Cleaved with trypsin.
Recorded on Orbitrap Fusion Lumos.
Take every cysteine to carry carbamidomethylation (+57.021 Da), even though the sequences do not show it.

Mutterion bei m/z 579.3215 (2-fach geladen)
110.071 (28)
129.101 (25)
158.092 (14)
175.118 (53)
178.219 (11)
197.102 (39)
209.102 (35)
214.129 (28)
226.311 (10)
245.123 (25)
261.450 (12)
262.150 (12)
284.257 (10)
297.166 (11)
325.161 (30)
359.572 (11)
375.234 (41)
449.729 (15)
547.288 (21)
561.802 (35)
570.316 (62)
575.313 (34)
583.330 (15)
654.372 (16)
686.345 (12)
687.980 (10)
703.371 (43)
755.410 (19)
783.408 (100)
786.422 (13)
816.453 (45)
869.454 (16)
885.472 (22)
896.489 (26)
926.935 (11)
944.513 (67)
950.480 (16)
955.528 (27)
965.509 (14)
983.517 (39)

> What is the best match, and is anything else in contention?
GRQLQAEISR, probability 99%

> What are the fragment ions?
783.408,b7
944.513,y8
570.316,prec-H2O++
175.118,y1
816.453,y7
703.371,y6
375.234,y3
197.102,b2-NH3
983.517,b9
575.313,y5
325.161,b3-NH3
214.129,b2
955.528,a9
896.489,b8
245.123,y2-NH3
755.410,a7
654.372,b6
583.330,b5
965.509,b9-H2O
158.092,y1-NH3
262.150,y2
686.345,y6-NH3